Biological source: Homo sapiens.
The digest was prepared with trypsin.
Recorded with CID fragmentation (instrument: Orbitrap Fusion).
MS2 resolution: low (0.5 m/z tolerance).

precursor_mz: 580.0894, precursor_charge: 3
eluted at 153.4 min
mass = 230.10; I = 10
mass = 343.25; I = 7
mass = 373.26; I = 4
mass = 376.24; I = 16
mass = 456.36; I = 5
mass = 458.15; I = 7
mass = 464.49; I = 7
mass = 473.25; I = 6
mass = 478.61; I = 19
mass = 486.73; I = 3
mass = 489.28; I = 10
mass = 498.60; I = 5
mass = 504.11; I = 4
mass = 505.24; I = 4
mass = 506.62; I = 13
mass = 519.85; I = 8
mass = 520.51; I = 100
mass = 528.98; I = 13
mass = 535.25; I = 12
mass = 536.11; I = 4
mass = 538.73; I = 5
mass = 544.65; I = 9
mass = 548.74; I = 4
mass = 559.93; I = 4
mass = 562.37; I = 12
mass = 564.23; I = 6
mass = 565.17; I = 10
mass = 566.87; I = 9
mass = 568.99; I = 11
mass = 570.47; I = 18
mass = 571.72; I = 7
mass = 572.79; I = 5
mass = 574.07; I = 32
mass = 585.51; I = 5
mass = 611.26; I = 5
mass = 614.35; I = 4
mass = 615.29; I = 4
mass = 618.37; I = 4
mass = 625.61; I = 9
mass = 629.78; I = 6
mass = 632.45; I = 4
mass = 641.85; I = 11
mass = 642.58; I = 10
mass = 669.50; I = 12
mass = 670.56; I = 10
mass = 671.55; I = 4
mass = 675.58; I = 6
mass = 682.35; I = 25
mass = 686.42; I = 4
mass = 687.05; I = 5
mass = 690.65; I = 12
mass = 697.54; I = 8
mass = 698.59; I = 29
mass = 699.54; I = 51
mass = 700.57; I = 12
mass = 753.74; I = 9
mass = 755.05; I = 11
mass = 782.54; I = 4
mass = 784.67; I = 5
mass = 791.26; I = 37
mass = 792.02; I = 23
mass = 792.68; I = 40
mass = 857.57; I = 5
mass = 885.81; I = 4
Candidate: (+229.16)-IILLK(+229.16)PIIK(+229.16)
Conf.: 0.99
Alternative assignments: -
Mods: a TMT 6/10/11-plex tag on the N-terminus, a TMT 6/10/11-plex tag on K5 and a TMT 6/10/11-plex tag on K9 | Monoisotopic mass: 1737.2464 Da | Share of listed intensity explained: 40% | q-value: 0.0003 | Order not fixed by the main ion series: none
Peak labels: 343.25 b1 | 376.24 y1 | 456.36 b2 | 489.28 y2 | 520.51 b5²⁺ | 528.98 y5²⁺ | 568.99 b6²⁺ | 574.07 prec-H2O³⁺ | 625.61 b7²⁺ | 641.85 y7²⁺ | 698.59 y8²⁺ | 699.54 y4 | 700.57 y4 iso1